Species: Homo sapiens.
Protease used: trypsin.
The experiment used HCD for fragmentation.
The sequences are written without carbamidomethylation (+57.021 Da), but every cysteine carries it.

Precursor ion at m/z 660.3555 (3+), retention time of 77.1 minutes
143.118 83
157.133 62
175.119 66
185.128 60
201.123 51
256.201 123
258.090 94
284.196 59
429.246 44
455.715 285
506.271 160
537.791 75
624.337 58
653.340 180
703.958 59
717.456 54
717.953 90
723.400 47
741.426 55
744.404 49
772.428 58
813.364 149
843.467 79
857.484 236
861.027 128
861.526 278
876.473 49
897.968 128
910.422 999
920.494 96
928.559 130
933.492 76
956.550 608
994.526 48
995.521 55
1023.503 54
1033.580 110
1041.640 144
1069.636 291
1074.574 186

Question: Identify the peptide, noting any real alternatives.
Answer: IASASRVTAVIPCFPYAR, probability 99%

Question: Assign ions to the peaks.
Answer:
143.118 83 unknown
157.133 62 a2
175.119 66 y1
185.128 60 b2
201.123 51 int(VT)
256.201 123 unknown
258.090 94 int(PC)
284.196 59 int(AVI)
429.246 44 b9++
455.715 285 y7++
506.271 160 y4
537.791 75 unknown
624.337 58 unknown
653.340 180 y5
703.958 59 unknown
717.456 54 unknown
717.953 90 unknown
723.400 47 unknown
741.426 55 unknown
744.404 49 unknown
772.428 58 unknown
813.364 149 y6
843.467 79 unknown
857.484 236 b9
861.027 128 unknown
861.526 278 unknown
876.473 49 unknown
897.968 128 y16++
910.422 999 y7
920.494 96 unknown
928.559 130 a10
933.492 76 y17++
956.550 608 b10
994.526 48 unknown
995.521 55 unknown
1023.503 54 y8
1033.580 110 unknown
1041.640 144 a11
1069.636 291 b11
1074.574 186 unknown

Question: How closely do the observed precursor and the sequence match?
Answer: Since the calculated m/z is 660.3559, the error works out to -0.6 ppm.

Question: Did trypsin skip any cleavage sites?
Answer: The peptide has 1, after R6.